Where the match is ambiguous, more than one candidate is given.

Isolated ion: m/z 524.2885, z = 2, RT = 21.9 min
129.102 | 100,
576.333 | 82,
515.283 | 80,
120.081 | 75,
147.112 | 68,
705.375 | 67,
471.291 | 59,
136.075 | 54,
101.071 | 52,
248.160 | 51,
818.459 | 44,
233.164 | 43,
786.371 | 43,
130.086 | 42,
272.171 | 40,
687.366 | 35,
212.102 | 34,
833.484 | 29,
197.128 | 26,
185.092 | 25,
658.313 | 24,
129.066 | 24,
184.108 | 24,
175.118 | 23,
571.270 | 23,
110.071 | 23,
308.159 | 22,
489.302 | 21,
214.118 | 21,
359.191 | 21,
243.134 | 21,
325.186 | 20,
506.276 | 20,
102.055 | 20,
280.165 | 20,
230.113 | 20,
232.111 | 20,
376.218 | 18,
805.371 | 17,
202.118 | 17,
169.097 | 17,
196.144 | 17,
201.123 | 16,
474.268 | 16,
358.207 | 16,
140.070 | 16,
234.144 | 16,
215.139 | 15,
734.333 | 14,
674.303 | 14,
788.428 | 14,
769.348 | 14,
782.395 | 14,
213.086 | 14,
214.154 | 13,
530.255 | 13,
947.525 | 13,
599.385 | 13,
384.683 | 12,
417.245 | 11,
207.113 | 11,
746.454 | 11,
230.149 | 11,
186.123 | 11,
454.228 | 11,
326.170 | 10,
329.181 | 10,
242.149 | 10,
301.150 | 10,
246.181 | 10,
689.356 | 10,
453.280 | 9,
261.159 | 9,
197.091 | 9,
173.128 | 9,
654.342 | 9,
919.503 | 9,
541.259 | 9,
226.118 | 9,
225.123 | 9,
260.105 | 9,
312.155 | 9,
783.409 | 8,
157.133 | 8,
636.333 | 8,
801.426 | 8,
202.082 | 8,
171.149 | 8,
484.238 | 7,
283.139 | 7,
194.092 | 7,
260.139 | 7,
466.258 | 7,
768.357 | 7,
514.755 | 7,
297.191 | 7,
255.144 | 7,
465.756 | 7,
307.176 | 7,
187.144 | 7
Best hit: QTLESLQTK
How sure: very high, 99%
Alternative assignments: -
PTMs: none
Formula: C44H78N12O17
Theoretical neutral mass: 1046.5608 Da
Share of listed intensity explained: 52%
Backbone bonds with an ion: 8 of 8
Neutral mass: 1046.562 Da
Identified fragments: 147.112 (y1), 248.160 (y2), 376.218 (y3), 489.302 (y4), 576.333 (y5), 705.375 (y6), 818.459 (y7), 919.503 (y8), 230.113 (b2), 129.102 (y1-H2O), 130.086 (y1-NH3), 230.149 (y2-H2O), 358.207 (y3-H2O), 359.191 (y3-NH3), 471.291 (y4-H2O), 687.366 (y6-H2O), 801.426 (y7-NH3), 212.102 (b2-H2O), 213.086 (b2-NH3), 325.186 (b3-H2O), 326.170 (b3-NH3), 454.228 (b4-H2O), 541.259 (b5-H2O), 654.342 (b6-H2O), 782.395 (b7-H2O), 101.071 (a1), 202.118 (a2), 515.283 (precursor-H2O++), 173.128 (int. SL-CO), 187.144 (int. TL-CO), 197.128 (int. TL-H2O), 201.123 (int. SL), 214.154 (int. LQ-CO), 215.139 (int. TL), 225.123 (int. LE-H2O), 242.149 (int. LQ), 243.134 (int. LE), 329.181 (int. SLQ), 102.055 (Imm-E)

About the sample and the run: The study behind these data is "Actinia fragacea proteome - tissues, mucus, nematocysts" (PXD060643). Organism(s): Actinia fragacea. Conditions of this sample: material: nematocysts; extract: SDT buffer protein extract, trypsin digest. The protease here was trypsin. Acquisition instrument: Q Exactive HF.